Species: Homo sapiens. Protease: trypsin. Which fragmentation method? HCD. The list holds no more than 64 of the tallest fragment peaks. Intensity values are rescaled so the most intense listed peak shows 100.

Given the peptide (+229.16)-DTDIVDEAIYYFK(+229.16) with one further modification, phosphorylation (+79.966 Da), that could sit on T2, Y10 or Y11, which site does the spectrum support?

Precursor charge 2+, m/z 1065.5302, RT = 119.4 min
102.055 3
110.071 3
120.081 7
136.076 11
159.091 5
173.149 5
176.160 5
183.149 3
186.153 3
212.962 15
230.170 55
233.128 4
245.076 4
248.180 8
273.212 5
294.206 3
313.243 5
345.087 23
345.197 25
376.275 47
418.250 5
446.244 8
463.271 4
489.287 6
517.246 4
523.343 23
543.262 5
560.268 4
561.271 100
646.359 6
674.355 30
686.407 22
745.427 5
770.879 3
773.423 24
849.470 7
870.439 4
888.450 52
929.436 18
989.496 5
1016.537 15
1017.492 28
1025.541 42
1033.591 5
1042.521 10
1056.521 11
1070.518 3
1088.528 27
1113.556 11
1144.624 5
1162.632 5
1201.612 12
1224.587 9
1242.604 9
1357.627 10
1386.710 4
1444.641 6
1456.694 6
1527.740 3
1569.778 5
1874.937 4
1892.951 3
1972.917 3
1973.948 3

So it is Y10: (+229.16)-DTDIVDEAIY(+79.97)YFK(+229.16). Supporting ion data: y3 at 686.407 and b10 at 1444.641. Fit: Y10, not Y11. On the basis of b3 at 561.271, b4 at 674.355 and b6 at 888.450, the site that fits is Y10, not T2.

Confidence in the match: 99%
Interpreted peaks: 102.055 is Imm-E; 120.081 is Imm-F; 136.076 is Imm-Y; 230.170 is intact tag; 245.076 is internal DE; 345.197 is b1; 376.275 is y1; 418.250 is a2; 446.244 is b2; 523.343 is y2; 543.262 is b3-H2O; 561.271 is b3; 646.359 is a4; 674.355 is b4; 686.407 is y3; 745.427 is a5; 773.423 is b5; 870.439 is b6-H2O; 888.450 is b6; 929.436 is y4; 989.496 is a7; 1016.537 is precursor-H3PO4++; 1017.492 is b7; 1042.521 is y5; 1056.521 is precursor-H2O++; 1070.518 is b8-H2O; 1088.528 is b8; 1113.556 is y6; 1201.612 is b9; 1224.587 is y7-H2O; 1242.604 is y7; 1357.627 is y8; 1444.641 is b10; 1456.694 is y9; 1569.778 is y10